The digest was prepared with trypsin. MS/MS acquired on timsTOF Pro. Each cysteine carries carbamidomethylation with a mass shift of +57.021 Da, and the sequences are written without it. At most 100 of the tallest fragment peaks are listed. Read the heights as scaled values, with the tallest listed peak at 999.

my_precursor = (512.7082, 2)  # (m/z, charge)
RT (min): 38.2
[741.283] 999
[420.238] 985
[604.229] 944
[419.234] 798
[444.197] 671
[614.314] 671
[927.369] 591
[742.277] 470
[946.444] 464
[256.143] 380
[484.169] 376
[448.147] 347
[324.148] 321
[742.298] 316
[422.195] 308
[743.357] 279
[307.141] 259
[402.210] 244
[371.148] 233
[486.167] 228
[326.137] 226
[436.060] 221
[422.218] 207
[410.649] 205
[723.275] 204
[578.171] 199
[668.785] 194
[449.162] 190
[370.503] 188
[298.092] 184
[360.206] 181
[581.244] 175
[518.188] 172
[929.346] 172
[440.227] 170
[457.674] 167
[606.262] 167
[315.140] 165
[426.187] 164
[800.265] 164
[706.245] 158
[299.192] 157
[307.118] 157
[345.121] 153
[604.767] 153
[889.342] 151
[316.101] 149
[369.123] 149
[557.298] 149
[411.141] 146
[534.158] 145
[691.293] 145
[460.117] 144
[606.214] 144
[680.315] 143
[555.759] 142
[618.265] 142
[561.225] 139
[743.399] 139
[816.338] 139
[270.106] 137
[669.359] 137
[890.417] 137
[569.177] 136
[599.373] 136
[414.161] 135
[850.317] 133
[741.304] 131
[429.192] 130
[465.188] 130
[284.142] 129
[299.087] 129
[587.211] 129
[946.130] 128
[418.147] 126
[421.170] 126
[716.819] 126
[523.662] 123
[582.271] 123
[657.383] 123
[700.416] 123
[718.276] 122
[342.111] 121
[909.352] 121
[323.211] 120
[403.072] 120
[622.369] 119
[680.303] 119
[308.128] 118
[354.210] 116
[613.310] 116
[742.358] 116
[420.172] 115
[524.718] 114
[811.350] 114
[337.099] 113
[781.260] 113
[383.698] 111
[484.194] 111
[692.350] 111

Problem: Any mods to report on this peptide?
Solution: No, nothing to report.

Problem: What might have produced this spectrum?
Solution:
* PWHCHCK (0.98)

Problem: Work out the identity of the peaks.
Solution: [(741.28, "y5"), (604.23, "y4"), (444.20, "y3"), (927.37, "y6"), (256.14, "a2"), (484.17, "internal WHC"), (307.14, "y2"), (371.15, "y5 2+"), (426.19, "y3-H2O"), (284.14, "b2"), (587.21, "y4-NH3"), (718.28, "b5")]

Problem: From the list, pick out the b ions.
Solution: b2 and b5.

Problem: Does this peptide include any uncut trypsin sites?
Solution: No missed sites.

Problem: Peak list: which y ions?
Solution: y2, y3, y4, y5 and y6.